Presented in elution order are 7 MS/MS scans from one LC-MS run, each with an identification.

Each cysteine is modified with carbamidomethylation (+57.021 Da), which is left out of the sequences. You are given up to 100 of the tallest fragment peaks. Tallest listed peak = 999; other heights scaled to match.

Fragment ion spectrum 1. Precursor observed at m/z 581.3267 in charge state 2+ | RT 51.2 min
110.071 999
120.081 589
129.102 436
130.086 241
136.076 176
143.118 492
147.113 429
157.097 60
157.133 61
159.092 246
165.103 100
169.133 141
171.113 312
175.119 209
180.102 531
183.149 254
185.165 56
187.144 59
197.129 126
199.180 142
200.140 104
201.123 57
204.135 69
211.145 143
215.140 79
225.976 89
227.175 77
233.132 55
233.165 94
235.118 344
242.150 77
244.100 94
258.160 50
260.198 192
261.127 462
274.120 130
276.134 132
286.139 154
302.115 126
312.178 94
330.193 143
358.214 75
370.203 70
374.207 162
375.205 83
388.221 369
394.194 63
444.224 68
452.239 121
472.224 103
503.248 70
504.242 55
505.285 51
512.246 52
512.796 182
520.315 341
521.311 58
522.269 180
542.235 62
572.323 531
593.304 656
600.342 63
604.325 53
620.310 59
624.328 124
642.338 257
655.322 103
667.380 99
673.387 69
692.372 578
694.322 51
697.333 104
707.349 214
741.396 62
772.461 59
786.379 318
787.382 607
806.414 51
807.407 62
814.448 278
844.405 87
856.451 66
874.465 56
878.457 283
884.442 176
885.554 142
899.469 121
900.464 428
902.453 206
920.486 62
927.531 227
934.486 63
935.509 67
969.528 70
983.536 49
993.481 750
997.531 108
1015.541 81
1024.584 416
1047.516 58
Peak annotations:
mz,ion
147.113,y1 +K
260.198,y2 +L
520.315,y4 +PY
667.380,y5 +F
814.448,y6 +F
927.531,y7 +L
1024.584,y8 +P
512.796,y8++
235.118,b2 +HP
642.338,b5 +LFF
370.203,b6++ +P
902.453,b7 +Y
1015.541,b8 +L
129.102,y1-H2O
130.086,y1-NH3
330.193,b3-H2O
624.328,b5-H2O
884.442,b7-H2O
997.531,b8-H2O
874.465,a7
572.323,precursor-H2O++
358.214,PLF internal
374.207,PYL internal
110.071,imm. H
120.081,imm. F
136.076,imm. Y
Peptide: HPLFFPYLK
Certainty: firm
Apparently also in the isolation window: AVDWVAFAER/2 at m/z 582.30, with b2 171.113, y1 175.119, b3 286.139, y4 522.269, y5 593.304, y6 692.372, y8 993.481

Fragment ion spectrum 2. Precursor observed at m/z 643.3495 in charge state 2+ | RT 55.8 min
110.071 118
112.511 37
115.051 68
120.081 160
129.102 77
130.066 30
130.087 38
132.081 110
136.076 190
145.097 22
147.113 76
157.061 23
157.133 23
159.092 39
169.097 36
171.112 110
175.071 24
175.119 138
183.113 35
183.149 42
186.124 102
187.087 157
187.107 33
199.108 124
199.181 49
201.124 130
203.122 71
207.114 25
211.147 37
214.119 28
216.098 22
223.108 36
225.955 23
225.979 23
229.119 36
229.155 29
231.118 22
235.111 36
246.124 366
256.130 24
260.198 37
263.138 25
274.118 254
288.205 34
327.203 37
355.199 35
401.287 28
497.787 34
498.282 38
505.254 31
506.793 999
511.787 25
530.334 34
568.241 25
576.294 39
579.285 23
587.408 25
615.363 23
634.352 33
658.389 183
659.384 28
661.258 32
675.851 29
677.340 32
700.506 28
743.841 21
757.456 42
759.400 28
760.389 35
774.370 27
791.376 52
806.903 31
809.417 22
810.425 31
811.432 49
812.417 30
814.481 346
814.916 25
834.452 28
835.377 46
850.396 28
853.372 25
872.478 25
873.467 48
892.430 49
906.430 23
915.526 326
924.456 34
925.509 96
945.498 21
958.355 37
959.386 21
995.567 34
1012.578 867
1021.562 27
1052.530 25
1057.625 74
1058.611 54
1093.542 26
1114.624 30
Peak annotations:
mz,ion
175.119,y1 +R
288.205,y2 +L
401.287,y3 +L
530.334,y4 +E
658.389,y5 +Q
757.456,y6 +V
814.481,y7 +G
915.526,y8 +T
1012.578,y9 +P
506.793,y9++
274.118,b2 +SW
497.787,y9-H2O++
498.282,y9-NH3++
246.124,a2
171.112,PT-CO internal
199.108,PT internal
256.130,PTG internal
355.199,PTGV internal
159.092,imm. W
Peptide: SWPTGVQELLR
Certainty: firm

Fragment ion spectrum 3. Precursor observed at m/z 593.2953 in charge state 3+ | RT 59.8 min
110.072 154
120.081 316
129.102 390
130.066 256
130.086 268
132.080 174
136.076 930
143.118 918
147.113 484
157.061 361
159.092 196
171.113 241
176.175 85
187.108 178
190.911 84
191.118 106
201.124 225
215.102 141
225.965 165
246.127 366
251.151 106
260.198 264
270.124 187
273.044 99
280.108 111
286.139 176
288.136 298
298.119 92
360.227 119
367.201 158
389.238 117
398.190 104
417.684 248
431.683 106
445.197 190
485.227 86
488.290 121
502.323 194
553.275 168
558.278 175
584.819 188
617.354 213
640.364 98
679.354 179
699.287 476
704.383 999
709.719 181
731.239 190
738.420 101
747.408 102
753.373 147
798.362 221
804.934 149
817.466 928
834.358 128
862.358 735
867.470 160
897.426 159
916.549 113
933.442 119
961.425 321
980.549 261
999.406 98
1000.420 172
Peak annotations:
mz,ion
147.113,y1 +K
260.198,y2 +I
389.238,y3 +E
502.323,y4 +I
617.354,y5 +D
704.383,y6 +S
817.466,y7 +L
916.549,y8 +V
251.151,b2 +LH
398.190,b3 +M[+15.9949]
699.287,b5 +WD
862.358,b6 +Y
431.683,b6++
961.425,b7 +V
129.102,y1-H2O
130.086,y1-NH3
798.362,b6-CH4SO
897.426,b7-CH4SO
834.358,a6
201.124,LS internal
445.197,SDIE internal
110.072,imm. H
136.076,imm. Y
159.092,imm. W
Peptide: LHM[+15.9949]WDYVLSDIEIK
Certainty: good
Apparently also in the isolation window: GLDVDSLVIEHIQVNK/3 at m/z 593.66, with b2 171.113, b3 286.139, y3 360.227, y7 867.470, y8 980.549

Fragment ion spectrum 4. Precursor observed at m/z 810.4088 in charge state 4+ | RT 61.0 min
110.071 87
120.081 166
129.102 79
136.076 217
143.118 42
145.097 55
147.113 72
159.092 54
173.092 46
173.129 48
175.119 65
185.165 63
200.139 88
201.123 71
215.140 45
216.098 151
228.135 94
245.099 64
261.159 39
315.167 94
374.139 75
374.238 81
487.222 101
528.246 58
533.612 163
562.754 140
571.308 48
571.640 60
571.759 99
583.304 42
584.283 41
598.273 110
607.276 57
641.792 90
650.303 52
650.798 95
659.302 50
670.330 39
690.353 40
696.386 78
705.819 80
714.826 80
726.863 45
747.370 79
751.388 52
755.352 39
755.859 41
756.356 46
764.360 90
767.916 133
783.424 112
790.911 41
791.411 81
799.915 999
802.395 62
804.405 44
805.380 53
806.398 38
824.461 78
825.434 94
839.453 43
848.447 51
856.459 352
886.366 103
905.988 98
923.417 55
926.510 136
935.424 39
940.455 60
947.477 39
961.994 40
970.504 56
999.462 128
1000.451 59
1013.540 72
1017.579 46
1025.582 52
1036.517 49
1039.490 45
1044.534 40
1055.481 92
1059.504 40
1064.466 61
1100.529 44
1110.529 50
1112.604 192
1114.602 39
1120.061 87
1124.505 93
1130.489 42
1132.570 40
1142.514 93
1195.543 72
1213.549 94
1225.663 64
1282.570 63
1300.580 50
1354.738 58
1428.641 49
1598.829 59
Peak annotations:
mz,ion
147.113,y1 +K
374.238,y3 +NL
926.510,y8
1025.582,y9 +V
1112.604,y10 +S
1354.738,y12 +EI
751.388,y13++ +M[+15.9949]
1598.829,y14 +P
799.915,y14++
533.612,y14+++
856.459,y15++ +L
571.308,y15+++
905.988,y16++ +V
1013.540,y18++ +SQ
228.135,b2 +NL
583.304,b5 +AHF
696.386,b6 +L
825.434,b7 +E
940.455,b8 +D
1055.481,b9 +D
528.246,b9++
1142.514,b10 +S
571.759,b10++
1213.549,b11 +A
607.276,b11++
1300.580,b12 +S
650.798,b12++
1428.641,b13 +Q
714.826,b13++
764.360,b14++ +V
129.102,y1-H2O
767.916,y14-CH4SO++
790.911,y14-H2O++
791.411,y14-NH3++
824.461,y15-CH4SO++
923.417,b8-NH3
1124.505,b10-H2O
562.754,b10-H2O++
1195.543,b11-H2O
598.273,b11-H2O++
1282.570,b12-H2O
641.792,b12-H2O++
705.819,b13-H2O++
755.352,b14-H2O++
200.139,a2
173.129,IS-CO internal
201.123,IS internal
216.098,SQ internal
261.159,FL internal
315.167,SQV internal
374.139,PM[+15.9949]E internal
487.222,LPM[+15.9949]E internal
110.071,imm. H
120.081,imm. F
571.640,y15+++ iso1
755.859,b14-H2O++ iso1
756.356,b14-H2O++ iso2
Peptide: NLAHFLEDDSASQVLPM[+15.9949]EISVSNTHINLK
Certainty: firm

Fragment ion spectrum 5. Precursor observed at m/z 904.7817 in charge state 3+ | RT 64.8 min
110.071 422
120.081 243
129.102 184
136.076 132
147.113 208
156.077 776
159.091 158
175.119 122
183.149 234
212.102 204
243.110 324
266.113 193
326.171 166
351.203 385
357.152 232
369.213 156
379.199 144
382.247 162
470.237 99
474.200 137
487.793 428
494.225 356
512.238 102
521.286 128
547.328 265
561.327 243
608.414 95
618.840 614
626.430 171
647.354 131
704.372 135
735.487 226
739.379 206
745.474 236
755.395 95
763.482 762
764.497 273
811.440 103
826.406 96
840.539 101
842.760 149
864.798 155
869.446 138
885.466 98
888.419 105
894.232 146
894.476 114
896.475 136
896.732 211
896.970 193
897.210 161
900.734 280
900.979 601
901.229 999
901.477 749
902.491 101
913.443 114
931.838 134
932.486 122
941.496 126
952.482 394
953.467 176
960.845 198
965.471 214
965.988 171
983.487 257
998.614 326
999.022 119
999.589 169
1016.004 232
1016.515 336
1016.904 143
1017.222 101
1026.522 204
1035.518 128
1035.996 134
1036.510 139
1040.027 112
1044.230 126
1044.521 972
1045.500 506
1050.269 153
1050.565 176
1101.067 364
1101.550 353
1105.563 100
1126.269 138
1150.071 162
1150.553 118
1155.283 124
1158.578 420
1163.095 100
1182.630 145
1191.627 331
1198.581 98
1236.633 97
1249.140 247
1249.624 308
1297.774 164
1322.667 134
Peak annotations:
mz,ion
147.113,y1 +K
840.539,y7
998.614,y9 +SA
1297.774,y11 +WI
885.466,y15++
965.471,y16++ +C
1016.004,y17++ +T
1044.521,y18++ +G
1101.067,y19++ +L
1158.578,y20++ +D
512.238,b5
129.102,y1-H2O
1035.518,y18-H2O++
1035.996,y18-NH3++
1150.071,y20-NH3++
266.113,b3-H2O
379.199,b4-H2O
494.225,b5-H2O
159.091,imm. W
1016.515,y17++ iso1
Peptide: EGPIDLGTCNQDDWISAVRPVIEK
Certainty: good

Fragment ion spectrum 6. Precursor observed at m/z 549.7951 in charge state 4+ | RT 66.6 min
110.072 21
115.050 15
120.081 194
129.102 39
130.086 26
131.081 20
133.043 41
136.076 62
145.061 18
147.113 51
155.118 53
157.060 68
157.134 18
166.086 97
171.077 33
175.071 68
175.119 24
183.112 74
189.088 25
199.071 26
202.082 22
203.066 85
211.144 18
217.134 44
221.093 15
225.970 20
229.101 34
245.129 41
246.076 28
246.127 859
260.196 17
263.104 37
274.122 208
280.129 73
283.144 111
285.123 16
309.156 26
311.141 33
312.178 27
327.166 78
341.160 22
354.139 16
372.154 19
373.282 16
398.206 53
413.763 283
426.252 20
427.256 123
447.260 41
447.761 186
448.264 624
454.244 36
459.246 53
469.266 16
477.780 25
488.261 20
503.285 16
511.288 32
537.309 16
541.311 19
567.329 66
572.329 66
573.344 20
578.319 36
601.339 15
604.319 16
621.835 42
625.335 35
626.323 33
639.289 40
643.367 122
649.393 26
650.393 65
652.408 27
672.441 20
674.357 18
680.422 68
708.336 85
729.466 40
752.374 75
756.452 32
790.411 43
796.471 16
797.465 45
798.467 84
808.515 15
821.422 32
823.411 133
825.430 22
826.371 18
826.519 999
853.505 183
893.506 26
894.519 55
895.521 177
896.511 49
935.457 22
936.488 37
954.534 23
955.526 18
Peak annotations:
mz,ion
175.119,y1 +R
312.178,y2 +H
459.246,y3 +F
572.329,y4 +L
643.367,y5 +A
756.452,y6 +L
853.505,y7 +P
427.256,y7++
477.780,y8++ +T
578.319,y11++ +GGS
621.835,y12++ +S
469.266,y8-NH3++
199.071,b2-H2O
639.289,b6-H2O
752.374,b7-H2O
823.411,b8-H2O
936.488,b9-H2O
189.088,a2
110.072,imm. H
120.081,imm. F
Peptide: ESGVFHLALSGGSTPLALFHR
Certainty: firm
Apparently also in the isolation window: CLPGWILLK/2 at m/z 550.32, with y1 147.113, y2 260.196, b2 274.122, y3 373.282, y5 672.441, y6 729.466, y7 826.519

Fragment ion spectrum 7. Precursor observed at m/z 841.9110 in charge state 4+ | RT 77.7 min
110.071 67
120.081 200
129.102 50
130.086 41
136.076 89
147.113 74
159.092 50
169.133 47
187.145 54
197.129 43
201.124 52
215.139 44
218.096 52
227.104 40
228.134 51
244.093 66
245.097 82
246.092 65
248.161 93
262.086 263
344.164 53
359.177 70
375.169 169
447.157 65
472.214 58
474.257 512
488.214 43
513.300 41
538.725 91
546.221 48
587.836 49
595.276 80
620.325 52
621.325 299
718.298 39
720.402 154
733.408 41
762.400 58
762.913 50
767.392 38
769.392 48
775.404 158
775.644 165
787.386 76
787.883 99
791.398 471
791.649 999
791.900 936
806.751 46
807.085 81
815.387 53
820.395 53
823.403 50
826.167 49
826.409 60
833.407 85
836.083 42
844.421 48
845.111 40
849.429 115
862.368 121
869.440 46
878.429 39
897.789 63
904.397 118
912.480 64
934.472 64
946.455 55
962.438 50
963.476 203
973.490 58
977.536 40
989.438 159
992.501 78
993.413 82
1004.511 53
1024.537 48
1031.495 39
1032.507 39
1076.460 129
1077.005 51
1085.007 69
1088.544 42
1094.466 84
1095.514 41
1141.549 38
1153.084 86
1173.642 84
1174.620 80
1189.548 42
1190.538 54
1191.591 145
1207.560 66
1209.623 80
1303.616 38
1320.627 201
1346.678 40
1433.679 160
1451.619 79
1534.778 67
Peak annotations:
mz,ion
147.113,y1 +K
912.480,y7
513.300,y8++ +L
1088.544,y20++
1153.084,y21++ +E
1209.623,y22++ +I
806.751,y22+++
897.789,y24+++ +CI
973.490,y26+++ +VQ
791.398,y28++++ +PM[+15.9949]
447.157,b4
546.221,b5 +V
129.102,y1-H2O
130.086,y1-NH3
110.071,imm. H
791.649,y28++++ iso1
791.900,y28++++ iso2
807.085,y22+++ iso1
Peptide: SDPM[+15.9949]VQCIIEESGEHIIAGAGELHLEICLK
Certainty: good

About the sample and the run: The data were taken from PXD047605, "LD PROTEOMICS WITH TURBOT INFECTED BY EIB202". Biological source: Scophthalmus maximus. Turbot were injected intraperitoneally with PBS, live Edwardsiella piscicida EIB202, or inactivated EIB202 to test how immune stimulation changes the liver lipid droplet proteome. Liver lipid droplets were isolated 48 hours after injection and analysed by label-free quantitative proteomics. Proteins were cut into peptides with trypsin. Tandem mass spectra were obtained on Q Exactive HF by means of HCD fragmentation.